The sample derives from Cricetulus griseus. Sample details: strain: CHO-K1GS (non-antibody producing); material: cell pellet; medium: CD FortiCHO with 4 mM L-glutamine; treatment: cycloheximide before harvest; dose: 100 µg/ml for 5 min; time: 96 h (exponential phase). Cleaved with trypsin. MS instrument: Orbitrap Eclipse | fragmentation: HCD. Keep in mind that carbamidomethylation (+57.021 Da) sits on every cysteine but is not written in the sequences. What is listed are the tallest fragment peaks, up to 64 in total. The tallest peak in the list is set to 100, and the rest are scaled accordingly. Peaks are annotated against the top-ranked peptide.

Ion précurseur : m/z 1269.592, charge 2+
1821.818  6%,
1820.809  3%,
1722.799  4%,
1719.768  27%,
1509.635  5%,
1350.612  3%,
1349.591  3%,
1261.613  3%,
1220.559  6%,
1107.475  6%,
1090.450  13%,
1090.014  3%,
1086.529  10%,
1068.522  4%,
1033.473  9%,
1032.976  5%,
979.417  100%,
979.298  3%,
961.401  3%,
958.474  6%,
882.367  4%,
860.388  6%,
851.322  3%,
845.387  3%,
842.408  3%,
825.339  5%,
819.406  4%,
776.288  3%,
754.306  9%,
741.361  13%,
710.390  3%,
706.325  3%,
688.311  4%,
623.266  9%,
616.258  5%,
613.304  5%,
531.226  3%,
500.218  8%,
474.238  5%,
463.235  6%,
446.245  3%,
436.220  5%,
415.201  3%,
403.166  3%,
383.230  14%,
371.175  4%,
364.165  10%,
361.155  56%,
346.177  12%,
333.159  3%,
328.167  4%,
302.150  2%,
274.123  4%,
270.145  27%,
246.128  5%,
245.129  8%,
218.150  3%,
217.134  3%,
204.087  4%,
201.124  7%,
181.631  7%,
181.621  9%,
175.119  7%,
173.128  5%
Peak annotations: 364.165 y3 +CGK, 463.235 y4 +V, 623.266 y5 +C, 754.306 y6 +M, 825.339 y7 +A, 882.367 y8 +G, 979.417 y9 +P, 1107.475 y10 +Q, 1220.559 y11 +L, 1349.591 y12 +E, 1509.635 y13 +C, 1719.768 y15 +PL, 860.388 y15++, 1820.809 y16 +T, 1032.976 y18++ +PF, 201.124 b2 +SL, 361.155 b3 +C, 474.238 b4 +I, 819.406 b7 +PFT, 1090.450 y10-NH3, 173.128 a2, 333.159 a3, 446.245 a4, 217.134 PF-CO internal, 245.129 PF internal, 246.128 LC-CO internal, 274.123 LC internal, 328.167 PFT-H2O internal, 346.177 PFT internal, 371.175 CIP internal, 403.166 LCE internal, 500.218 PLCE internal, 531.226 CELQ internal, 613.304 PLCEL internal, 616.258 PGAMCV internal, 741.361 PLCELQ internal, 1033.473 y18++ iso1
Call: SLCIPFTPLCELQPGAMCVCGK - firm
PTMs: only the fixed ones
Chemical formula: C108H176N28O32S5
Matched intensity: 72%
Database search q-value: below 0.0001
Order not fixed by the main ion series: S1-L2, P5-F6, P8-L9, C20-K22